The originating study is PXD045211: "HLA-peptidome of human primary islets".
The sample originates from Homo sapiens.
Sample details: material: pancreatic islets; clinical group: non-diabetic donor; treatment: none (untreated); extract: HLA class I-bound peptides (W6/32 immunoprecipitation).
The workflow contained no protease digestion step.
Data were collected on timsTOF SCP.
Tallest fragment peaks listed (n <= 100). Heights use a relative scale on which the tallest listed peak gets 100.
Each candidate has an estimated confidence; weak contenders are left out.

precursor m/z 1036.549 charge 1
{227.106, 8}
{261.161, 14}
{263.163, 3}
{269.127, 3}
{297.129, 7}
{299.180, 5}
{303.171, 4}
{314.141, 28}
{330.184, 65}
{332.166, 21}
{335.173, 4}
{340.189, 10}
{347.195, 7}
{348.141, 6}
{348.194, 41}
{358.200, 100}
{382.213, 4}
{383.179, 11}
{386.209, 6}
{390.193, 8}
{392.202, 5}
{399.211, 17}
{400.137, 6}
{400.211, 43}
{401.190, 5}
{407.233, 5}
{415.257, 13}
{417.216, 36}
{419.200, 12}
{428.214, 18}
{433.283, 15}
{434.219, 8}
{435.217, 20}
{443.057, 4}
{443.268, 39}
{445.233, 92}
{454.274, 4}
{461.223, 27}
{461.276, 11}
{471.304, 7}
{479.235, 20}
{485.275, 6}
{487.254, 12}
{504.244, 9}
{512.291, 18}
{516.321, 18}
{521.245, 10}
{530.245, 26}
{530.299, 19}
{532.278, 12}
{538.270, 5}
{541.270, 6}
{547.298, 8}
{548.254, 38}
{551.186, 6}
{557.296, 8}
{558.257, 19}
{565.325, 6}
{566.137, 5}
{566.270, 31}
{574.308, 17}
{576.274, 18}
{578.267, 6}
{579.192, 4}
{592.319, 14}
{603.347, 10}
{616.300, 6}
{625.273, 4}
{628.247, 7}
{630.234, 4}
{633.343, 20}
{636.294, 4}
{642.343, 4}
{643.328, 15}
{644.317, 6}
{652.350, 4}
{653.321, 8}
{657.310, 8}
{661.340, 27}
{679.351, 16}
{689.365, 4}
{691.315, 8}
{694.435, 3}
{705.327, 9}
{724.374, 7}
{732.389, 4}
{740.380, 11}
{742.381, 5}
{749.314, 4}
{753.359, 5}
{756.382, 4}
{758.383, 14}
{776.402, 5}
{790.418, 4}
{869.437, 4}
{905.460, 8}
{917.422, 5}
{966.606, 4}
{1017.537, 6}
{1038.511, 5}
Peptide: FLSIMSPEI
Estimated confidence: 0.99
Competing matches: n/a
PTMs: none; Backbone bonds with an ion: 7 of 8; From protein: Protein capicua homolog (CIC, Q96RK0); Protein positions: 1061-1069; Precursor neutral mass: 1035.542 Da
Explained peaks: 358.20: y_3+; 445.23: y_4+; 576.27: y_5+; 689.37: y_6+; 261.16: b_2+; 348.19: b_3+; 461.28: b_4+; 592.32: b_5+; 679.35: b_6+; 776.40: b_7+; 905.46: b_8+; 340.19: y_3-H2O+; 558.26: y_5-H2O+; 443.27: b_4-H2O+; 574.31: b_5-H2O+; 661.34: b_6-H2O+; 433.28: a_4+; 314.14: internal SPE; 332.17: internal SIM; 419.20: internal SIMS